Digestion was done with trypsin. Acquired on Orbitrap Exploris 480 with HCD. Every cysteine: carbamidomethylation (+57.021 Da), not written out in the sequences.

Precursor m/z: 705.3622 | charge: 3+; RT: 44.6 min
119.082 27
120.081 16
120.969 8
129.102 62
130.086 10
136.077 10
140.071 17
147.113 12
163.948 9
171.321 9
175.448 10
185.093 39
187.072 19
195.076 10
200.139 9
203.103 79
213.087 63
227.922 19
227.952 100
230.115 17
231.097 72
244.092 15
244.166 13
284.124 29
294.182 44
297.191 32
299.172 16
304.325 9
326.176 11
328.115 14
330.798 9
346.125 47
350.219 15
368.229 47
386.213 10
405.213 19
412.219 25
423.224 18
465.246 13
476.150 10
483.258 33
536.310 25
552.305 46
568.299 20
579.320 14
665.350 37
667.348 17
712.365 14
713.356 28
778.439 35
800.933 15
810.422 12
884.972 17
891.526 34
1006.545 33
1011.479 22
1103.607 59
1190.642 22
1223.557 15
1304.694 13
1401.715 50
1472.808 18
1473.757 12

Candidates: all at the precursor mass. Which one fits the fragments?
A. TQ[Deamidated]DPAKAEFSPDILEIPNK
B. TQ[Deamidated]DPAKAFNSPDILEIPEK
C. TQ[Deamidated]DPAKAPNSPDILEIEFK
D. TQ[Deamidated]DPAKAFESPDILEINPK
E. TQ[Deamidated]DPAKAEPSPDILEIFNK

Candidate C: TQ[Deamidated]DPAKAPNSPDILEIEFK.

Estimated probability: 0.95
Ions assigned: imm F (120.08), y1-H2O (129.10), y1-NH3 (130.09), y1 (147.11), internal-SP (185.09), internal-AK (200.14), a2 (203.10), b2-H2O (213.09), b2 (231.10), internal-DPA (284.12), y2 (294.18), internal-PAK (297.19), b3-H2O (328.12), b3 (346.13), internal-PAKA (368.23), y3-H2O (405.21), internal-DPAK (412.22), y3 (423.22), y4 (536.31), y9++ (552.31), internal-PDILE (568.30), y5 (665.35), b7 (713.36), y6 (778.44), y14++ (800.93), y16++ (884.97), y7 (891.53), y8 (1006.55), b10 (1011.48), y9 (1103.61), y10 (1190.64), b12 (1223.56), y11 (1304.69), y12 (1401.72)